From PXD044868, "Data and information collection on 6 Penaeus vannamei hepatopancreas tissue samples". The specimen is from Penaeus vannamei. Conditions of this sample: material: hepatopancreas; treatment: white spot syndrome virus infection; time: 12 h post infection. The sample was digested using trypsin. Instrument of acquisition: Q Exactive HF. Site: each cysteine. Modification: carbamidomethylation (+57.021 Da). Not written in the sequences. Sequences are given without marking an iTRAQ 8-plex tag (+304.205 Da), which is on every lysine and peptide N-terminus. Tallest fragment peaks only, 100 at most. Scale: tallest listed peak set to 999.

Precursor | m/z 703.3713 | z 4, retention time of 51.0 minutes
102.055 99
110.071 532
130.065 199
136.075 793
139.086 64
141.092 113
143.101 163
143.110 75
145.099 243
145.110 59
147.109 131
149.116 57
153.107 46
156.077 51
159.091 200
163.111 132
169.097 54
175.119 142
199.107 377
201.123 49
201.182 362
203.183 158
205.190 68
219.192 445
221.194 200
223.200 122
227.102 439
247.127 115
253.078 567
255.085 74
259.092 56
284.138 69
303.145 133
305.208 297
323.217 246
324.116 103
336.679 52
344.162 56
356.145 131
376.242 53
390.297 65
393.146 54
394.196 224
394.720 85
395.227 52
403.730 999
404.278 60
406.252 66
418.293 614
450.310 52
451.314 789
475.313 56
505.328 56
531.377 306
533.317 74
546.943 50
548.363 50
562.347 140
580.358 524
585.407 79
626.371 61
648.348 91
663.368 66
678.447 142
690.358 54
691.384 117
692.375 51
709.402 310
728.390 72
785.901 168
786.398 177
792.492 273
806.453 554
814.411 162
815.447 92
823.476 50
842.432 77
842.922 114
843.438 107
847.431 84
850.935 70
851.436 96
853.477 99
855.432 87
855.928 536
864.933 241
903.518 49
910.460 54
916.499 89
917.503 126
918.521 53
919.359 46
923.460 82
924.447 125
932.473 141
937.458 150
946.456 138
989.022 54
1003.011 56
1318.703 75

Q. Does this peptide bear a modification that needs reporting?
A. None to report.

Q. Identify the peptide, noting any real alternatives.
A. ILFNPWNEHDGTYLPEEK, high, 99%

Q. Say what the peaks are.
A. 403.73 [y4^2+]; 136.08 [immonium Y]; 451.31 [y1]; 418.29 [b1]; 806.45 [y4]; 855.93 [b12-18^2+]; 110.07 [immonium H]; 580.36 [y2]; 227.10 [int. PE]; 199.11 [int. PE-28]; 709.40 [y3]; 531.38 [b2]; 792.49 [b4]; 864.93 [b12^2+]; 159.09 [immonium W]; 786.40 [b10^2+ iso1]; 785.90 [b10^2+]; 814.41 [b11^2+]; 937.46 [b13-18^2+]; 678.45 [b3]; 562.35 [y2-18]; 946.46 [b13^2+]; 356.15 [int. PEE]; 691.38 [y3-18]; 102.06 [immonium E]; 394.72 [y4-18^2+]; 1318.70 [b8]; 728.39 [b9^2+]; 284.14 [int. PW]; 390.30 [a1]; 1003.01 [b14^2+]; 259.09 [int. EE]; 692.38 [y3-17]